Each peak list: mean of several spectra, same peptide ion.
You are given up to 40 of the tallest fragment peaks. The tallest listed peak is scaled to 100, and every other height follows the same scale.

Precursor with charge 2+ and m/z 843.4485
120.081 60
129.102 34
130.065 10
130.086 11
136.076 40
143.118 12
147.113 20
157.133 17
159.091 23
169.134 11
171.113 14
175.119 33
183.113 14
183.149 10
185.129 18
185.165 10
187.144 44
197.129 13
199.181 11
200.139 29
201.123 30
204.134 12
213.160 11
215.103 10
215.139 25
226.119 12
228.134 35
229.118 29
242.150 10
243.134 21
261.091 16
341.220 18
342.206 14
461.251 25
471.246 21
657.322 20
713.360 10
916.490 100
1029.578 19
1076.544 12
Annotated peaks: y_1 (147.11), y_2 (204.13), y_4 (461.25), y_9 (916.49), y_10 (1029.58), b_2 (229.12), b_3 (342.21), b_4 (471.25), b_5 (657.32), y_1-H2O (129.10), y_1-NH3 (130.09), a_2 (201.12), immonium W (159.09)
Likeliest peptide: N(+0.98)LIEWLPGSTIWAGK
ID confidence: almost certain, 99%
Lower-ranked matches: -
Modified residues: deamidation on N1
Molecular formula: C80H120N18O22
Share of listed intensity explained: 41%
Order not fixed by the main ion series: N1-L2, P7-I11, W12-A13

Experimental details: Biological source: Escherichia coli. For these spectra the fragmentation method was HCD.